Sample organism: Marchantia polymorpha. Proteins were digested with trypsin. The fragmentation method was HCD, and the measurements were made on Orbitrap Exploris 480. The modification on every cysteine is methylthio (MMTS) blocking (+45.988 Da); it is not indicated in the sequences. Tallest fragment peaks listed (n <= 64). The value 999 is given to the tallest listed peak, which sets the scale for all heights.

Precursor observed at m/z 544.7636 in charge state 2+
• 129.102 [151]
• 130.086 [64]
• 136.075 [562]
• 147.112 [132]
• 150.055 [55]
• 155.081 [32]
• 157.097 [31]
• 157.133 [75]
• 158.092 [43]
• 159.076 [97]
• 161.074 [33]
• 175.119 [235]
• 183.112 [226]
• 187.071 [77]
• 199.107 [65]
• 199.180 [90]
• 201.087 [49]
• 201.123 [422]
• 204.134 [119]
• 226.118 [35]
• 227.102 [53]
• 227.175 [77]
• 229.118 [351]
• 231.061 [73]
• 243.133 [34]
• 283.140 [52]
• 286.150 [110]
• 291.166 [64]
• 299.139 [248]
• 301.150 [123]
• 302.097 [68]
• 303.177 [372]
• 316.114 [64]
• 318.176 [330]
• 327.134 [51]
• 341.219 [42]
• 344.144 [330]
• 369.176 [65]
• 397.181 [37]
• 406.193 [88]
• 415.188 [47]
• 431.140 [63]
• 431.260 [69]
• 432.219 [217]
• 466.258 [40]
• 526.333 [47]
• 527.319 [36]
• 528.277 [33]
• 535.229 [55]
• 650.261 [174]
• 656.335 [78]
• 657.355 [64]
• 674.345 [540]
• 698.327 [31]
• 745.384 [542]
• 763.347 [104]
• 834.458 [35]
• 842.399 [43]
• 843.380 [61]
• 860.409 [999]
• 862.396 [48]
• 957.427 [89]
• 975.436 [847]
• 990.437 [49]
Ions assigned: 175.119 y1 +R; 303.177 y2 +Q; 432.219 y3 +E; 674.345 y5 +EL; 745.384 y6 +A; 860.409 y7 +D; 975.436 y8 +D; 229.118 b2 +LD; 344.144 b3 +D; 158.092 y1-17; 286.150 y2-17; 528.277 y4-17; 656.335 y5-18; 842.399 y7-18; 843.380 y7-17; 957.427 y8-18; 201.123 a2; 159.076 int DA-28; 187.071 int DA; 201.087 int AE; 231.061 int DD; 243.133 int EL; 302.097 int DDA; 316.114 int DAE; 431.140 int DDAE
Possible identities: {"LDDAELEQR": "99%"}
Modifications: none
Elemental formula: C44H73N13O19
Calculated mass: 1087.5146 Da
Share of listed intensity explained: 61%
Bond coverage: 7 of 8
From protein: Chromatin-remodeling ATPase INO80 (AXG93_163s1330, A0A176VCC5)
Location: 1507-1515
Specificity: one end was not made by the enzyme